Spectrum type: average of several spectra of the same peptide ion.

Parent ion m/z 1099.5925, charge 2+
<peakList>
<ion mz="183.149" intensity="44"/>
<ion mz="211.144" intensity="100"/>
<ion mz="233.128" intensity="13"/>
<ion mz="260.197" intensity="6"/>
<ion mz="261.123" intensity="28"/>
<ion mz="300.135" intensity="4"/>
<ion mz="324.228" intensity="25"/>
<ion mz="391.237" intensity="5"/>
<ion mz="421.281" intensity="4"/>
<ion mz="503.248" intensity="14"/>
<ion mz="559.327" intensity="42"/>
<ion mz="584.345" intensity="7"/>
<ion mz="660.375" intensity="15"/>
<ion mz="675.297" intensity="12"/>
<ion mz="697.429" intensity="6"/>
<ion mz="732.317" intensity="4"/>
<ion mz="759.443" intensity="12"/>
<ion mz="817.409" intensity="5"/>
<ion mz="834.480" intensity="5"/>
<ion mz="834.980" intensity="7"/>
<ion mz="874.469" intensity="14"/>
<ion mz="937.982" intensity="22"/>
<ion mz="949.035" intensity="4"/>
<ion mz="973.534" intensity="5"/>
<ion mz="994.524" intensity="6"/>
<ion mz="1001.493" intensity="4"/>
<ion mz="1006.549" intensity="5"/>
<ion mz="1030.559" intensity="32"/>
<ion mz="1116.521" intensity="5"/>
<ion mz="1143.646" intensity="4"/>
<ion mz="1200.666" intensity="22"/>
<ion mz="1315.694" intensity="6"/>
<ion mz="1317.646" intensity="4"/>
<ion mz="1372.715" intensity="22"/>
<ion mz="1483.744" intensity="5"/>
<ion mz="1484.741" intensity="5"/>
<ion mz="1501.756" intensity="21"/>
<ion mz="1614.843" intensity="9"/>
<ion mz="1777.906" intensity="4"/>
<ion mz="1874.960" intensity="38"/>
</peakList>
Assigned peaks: 260.197: y2; 391.237: y3; 559.327: y5; 660.375: y6; 759.443: y7; 874.469: y8; 973.534: y9; 1030.559: y10; 1143.646: y11; 1200.666: y12; 1315.694: y13; 1372.715: y14; 1501.756: y15; 1614.843: y16; 1777.906: y17; 1874.960: y18; 937.982: y18^2; 994.524: y19^2; 211.144: b2; 324.228: b3; 421.281: b4; 584.345: b5; 697.429: b6; 1483.744: y15-H2O; 1484.741: y15-NH3; 183.149: a2; 233.128: int. PY-CO; 261.123: int. PY; 300.135: int. PAM; 503.248: int. PYIE; 675.297: int. PYIEGD
Interpretation: PIIPYIEGDGIGVDVTPAMLK (0.99)
PTMs: none
Bond coverage: 17 of 20
Protein match: Isocitrate dehydrogenase [NADP] (icd, P08200)
Protein positions: 27-47
Protein's organism: Escherichia coli

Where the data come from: The biological source of the sample is Escherichia coli. The experiment used HCD for fragmentation.